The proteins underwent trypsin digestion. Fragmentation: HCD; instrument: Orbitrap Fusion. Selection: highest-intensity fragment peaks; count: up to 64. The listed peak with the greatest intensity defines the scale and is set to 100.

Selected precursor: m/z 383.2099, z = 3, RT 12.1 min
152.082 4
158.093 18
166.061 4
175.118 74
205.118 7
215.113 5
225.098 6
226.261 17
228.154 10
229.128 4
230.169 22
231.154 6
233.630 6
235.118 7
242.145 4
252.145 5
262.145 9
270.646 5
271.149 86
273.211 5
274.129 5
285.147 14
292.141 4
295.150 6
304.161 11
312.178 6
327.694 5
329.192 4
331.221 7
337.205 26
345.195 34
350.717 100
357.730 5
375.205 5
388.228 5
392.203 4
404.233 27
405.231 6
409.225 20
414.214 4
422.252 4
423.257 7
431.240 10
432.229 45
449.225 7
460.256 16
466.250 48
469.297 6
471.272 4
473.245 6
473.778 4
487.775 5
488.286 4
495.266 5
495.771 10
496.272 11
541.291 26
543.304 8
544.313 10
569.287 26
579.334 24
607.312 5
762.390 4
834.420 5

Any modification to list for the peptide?
Yes (a TMT 6/10/11-plex tag on the N-terminus).

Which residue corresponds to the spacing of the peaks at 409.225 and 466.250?
Taking the difference yields 57.025, in agreement with glycine (G), residue mass 57.021.

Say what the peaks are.
- 175.12: y_1 +R
- 312.18: y_2 +H
- 409.23: y_3 +P
- 205.12: y_3^2
- 466.25: y_4 +G
- 233.63: y_4^2
- 579.33: y_5 +L
- 345.20: b_1 +(tmt)-D
- 432.23: b_2 +S
- 569.29: b_3 +H
- 285.15: b_3^2
- 158.09: y_1-NH3
- 295.15: y_2-NH3
- 392.20: y_3-NH3
- 449.23: y_4-NH3
- 414.21: b_2-H2O
- 404.23: a_2
- 541.29: a_3
- 225.10: int SH
- 235.12: int PH
- 292.14: int GPH
- 230.17: tag ion

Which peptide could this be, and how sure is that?
(tmt)-DSHLGPHR (near certain)

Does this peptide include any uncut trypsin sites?
None were missed.

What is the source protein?
Presenilin-1 (PSEN1, P49768), residues 345 to 352.